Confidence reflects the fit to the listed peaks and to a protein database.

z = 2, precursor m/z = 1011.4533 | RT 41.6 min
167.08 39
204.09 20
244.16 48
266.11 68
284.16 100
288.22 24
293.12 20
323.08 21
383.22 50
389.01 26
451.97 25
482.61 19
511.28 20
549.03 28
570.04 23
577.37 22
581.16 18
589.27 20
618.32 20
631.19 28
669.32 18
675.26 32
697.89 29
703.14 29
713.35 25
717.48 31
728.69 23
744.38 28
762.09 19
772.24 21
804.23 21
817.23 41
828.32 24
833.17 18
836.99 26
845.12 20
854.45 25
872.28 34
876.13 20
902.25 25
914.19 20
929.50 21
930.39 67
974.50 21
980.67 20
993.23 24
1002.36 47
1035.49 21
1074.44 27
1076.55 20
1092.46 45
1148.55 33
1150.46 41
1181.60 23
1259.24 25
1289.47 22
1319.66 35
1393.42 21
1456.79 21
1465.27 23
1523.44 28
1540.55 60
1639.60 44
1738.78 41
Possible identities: no confident match
Neutral mass: 2020.892 Da

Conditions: Sample origin: Plasmodium berghei ANKA. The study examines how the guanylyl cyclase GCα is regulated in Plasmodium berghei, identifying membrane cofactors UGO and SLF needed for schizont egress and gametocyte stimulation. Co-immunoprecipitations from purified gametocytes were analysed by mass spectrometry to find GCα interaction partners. Conditions of this sample: strain: ANKA; material: purified gametocytes; extract: co-immunoprecipitation, on-bead trypsin digest. The enzyme used for digestion was trypsin. These spectra were measured on Orbitrap Fusion Lumos. Fragment tolerance: 0.5 m/z.